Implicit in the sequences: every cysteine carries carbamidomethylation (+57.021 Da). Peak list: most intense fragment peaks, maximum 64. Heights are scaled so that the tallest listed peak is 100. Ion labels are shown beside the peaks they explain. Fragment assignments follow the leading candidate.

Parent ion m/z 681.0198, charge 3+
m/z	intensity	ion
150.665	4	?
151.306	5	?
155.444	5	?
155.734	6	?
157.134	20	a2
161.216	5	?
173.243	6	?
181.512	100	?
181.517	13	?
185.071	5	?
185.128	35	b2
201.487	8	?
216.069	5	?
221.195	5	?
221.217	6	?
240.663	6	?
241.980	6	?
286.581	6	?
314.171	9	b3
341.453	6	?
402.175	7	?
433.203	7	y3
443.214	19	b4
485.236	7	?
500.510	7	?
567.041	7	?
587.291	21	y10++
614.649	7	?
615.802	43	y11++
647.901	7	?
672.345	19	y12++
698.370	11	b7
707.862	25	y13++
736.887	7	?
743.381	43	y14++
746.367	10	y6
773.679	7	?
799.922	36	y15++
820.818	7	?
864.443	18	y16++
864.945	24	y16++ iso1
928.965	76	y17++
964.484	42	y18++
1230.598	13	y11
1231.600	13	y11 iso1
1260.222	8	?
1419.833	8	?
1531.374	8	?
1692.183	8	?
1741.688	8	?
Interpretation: IAEELAALGPSDKALEEER
Certainty: 99%
Lower-ranked matches: -
Monoisotopic mass: 2040.0375 Da
Intensity explained: 62%
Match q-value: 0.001
Protein match: OTU domain-containing protein (CHLRE_01g028550v5, A0A2K3E6J5)
Location: 198-216
Neutral mass: 2040.038 Da

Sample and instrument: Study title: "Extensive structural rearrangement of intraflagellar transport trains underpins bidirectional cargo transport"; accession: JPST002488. The biological source of the sample is Chlamydomonas reinhardtii. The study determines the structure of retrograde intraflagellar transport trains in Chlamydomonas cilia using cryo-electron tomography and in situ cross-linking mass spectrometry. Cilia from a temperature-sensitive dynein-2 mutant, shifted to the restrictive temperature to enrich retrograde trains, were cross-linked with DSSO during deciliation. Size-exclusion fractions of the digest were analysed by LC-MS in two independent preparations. Conditions of this sample: strain: CC-4422 (dhc1b-3, mt+); genotype: dhc1b-3 temperature-sensitive dynein-2 heavy chain mutant; material: cilia; treatment: 34 °C for 10 hours, in situ DSSO cross-linking; medium: Tris-acetate-phosphate (TAP); extract: DSSO cross-linked peptides, size exclusion chromatography fraction; fraction: SEC A3. For digestion, trypsin was used. Recorded on Orbitrap Eclipse.